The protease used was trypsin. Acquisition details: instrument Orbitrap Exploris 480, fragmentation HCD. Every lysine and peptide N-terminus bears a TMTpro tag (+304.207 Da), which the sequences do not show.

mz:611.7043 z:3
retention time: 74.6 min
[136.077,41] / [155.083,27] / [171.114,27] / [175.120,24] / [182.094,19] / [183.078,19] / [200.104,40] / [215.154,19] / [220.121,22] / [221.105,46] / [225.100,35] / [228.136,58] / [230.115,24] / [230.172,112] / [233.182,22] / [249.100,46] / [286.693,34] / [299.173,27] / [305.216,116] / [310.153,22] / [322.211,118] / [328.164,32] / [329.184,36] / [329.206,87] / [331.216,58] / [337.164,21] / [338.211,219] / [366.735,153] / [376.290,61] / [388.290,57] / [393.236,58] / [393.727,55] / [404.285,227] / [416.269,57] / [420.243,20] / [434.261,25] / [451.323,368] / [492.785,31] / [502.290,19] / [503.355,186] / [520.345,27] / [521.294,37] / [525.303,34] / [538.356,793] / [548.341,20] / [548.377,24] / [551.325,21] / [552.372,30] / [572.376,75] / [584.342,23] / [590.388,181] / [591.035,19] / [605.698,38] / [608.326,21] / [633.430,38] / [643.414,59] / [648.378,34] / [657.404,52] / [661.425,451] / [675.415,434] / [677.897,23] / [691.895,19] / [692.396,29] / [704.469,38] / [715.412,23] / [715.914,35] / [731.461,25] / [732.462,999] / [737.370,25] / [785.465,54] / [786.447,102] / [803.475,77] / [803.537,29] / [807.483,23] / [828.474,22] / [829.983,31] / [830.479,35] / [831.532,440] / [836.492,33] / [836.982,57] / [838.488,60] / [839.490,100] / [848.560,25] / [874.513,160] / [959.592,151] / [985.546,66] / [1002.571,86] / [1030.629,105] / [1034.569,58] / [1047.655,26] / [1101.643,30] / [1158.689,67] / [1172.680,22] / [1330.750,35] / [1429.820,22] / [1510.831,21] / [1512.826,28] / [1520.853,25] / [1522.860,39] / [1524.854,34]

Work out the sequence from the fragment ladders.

The precursor's neutral mass is 1832.091 Da, given m/z 611.7043 and charge 3+.

y ladder (C-terminus first), start = water + proton (19.018):
y1 451.323: +432.305 = K(+304.21)
y2 538.356: +87.033 = S
y3 675.415: +137.059 = H
y4 803.475: +128.060 = Q
y5 874.513: +71.038 = A
y6 1002.571: +128.058 = Q
y7 1101.643: +99.072 = V
y8 1172.680: +71.037 = A
y10 1330.750: +158.070 = perhaps A + S, or G + T (order unknown)
y11 1429.820: +99.070 = V
Gap from the last y ion to MH+: 403.28 = V with the terminal +304.21

b-ion ladder, read starting at the N-terminus, from a single proton (1.007):
b1 404.285: +403.278 = V with the terminal +304.21
b2 503.355: +99.070 = V
b3 590.388: +87.033 = S
b4 661.425: +71.037 = A
b5 732.462: +71.037 = A
b6 831.532: +99.070 = V
b7 959.592: +128.060 = Q
b8 1030.629: +71.037 = A
b9 1158.689: +128.060 = Q
From the end of the b ladder to the whole peptide (MH+, less water): 656.40 = an unresolved gap

Assigned peptide VVSAAVQAQHSK, theoretical mass 1832.077 Da.

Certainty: 0.99
Marked peaks:
451.323  y1
538.356  y2
675.415  y3
338.211  y3++
803.475  y4
874.513  y5
1002.571  y6
1101.643  y7
551.325  y7++
1172.680  y8
1330.750  y10
1429.820  y11
715.412  y11++
404.285  b1
503.355  b2
590.388  b3
661.425  b4
732.462  b5
831.532  b6
959.592  b7
1030.629  b8
1158.689  b9
648.378  b10++
691.895  b11++
520.345  y2-H2O
657.404  y3-H2O
329.206  y3-H2O++
785.465  y4-H2O
786.447  y4-NH3
393.236  y4-H2O++
393.727  y4-NH3++
985.546  y6-NH3
492.785  y6-H2O++
572.376  b3-H2O
643.414  b4-H2O
376.290  a1
633.430  a4
704.469  a5
803.537  a6
605.698  precursor-H2O+++
171.114  int AV
200.104  int QA
225.100  int HS
228.136  int VQ
230.115  int SAA
299.173  int AVQ
328.164  int QAQ
329.184  int VSAA
337.164  int AQH
305.216  cleaved tag
692.396  b11++ 13C
715.914  y11++ 13C